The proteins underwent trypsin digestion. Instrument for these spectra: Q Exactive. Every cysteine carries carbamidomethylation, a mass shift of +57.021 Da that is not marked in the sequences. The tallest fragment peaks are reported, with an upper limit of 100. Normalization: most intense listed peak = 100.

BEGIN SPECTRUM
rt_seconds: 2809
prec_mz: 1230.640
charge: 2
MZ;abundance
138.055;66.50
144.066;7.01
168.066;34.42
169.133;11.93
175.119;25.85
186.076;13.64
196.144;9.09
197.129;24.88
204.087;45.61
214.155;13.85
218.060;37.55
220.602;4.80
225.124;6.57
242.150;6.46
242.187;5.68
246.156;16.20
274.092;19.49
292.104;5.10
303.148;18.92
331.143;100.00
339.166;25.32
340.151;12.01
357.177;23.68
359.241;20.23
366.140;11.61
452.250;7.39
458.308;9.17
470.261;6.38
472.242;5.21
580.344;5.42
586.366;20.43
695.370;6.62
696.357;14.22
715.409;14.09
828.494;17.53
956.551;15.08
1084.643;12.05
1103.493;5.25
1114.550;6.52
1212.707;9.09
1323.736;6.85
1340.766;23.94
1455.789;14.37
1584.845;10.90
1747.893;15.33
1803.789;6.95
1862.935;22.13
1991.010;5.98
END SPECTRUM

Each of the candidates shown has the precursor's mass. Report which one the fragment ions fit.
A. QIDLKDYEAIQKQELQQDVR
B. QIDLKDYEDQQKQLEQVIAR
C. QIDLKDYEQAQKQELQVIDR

Selected: B, QIDLKDYEDQQKQLEQVIAR.

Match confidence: 99%
Marked peaks: 175.119 y1; 339.166 b3-H2O; 1340.766 y11; 357.177 b3; 1862.935 y15; 586.366 y5; 359.241 y3; 828.494 y7; 246.156 y2; 1747.893 y14; 956.551 y8; 1455.789 y12; 696.357 b6-NH3; 715.409 y6; 214.155 a2; 1084.643 y9; 340.151 b3-NH3; 1584.845 y13; 458.308 y4; 1212.707 y10; 452.250 b4-H2O; 1323.736 y11-NH3; 695.370 b6-H2O; 225.124 b2-NH3; 242.150 b2; 470.261 b4; 1991.010 y16; 242.187 internal LK; 580.344 b5-H2O; 1103.493 b9-NH3; 472.242 internal DLKD